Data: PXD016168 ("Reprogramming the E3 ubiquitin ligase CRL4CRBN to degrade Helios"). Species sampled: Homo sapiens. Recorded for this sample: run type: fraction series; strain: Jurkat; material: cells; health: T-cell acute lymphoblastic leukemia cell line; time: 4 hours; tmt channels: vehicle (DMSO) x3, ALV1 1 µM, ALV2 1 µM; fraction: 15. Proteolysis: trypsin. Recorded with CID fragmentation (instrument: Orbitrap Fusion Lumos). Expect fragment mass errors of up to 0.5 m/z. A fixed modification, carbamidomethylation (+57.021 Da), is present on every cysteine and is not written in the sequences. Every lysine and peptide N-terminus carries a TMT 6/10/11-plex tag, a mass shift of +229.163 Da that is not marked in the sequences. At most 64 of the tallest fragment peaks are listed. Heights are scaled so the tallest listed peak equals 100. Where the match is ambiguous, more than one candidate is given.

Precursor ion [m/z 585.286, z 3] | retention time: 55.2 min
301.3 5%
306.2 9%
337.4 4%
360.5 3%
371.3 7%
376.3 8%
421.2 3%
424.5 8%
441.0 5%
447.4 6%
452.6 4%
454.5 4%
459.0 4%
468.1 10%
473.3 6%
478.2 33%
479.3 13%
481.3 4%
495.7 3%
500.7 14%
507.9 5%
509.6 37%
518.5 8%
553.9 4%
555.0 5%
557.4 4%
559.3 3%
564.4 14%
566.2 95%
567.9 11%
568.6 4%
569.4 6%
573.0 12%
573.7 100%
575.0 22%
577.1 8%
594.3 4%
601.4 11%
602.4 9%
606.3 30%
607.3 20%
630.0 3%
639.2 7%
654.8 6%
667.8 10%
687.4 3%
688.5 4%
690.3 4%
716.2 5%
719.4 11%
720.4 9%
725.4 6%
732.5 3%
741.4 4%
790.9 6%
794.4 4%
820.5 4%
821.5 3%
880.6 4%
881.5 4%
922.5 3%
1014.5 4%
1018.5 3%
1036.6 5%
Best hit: GSVQMDSTLQGDMR
Confidence: 99%
Other candidates: none found
Modified residues: only the fixed ones
Chemical formula: C67[13C]4H121N20[15N]O26S2
Explained intensity: 46%
Bonds covered: 10 of 13
Protein: Eukaryotic translation initiation factor 2D (EIF2D, P41214)
Position in protein: 203-216
Species: Homo sapiens
Fragment ions:
306.2 → y2
421.2 → y3
424.5 → b6++
468.1 → b7++
473.3 → b3
478.2 → y4
479.3 → y4 isotope
509.6 → b8-H2O++
566.2 → b9-H2O++
575.0 → b9++
577.1 → y10++
601.4 → b4
606.3 → y5
667.8 → b11++
719.4 → y6
732.5 → b5
820.5 → y7
1018.5 → b8-NH3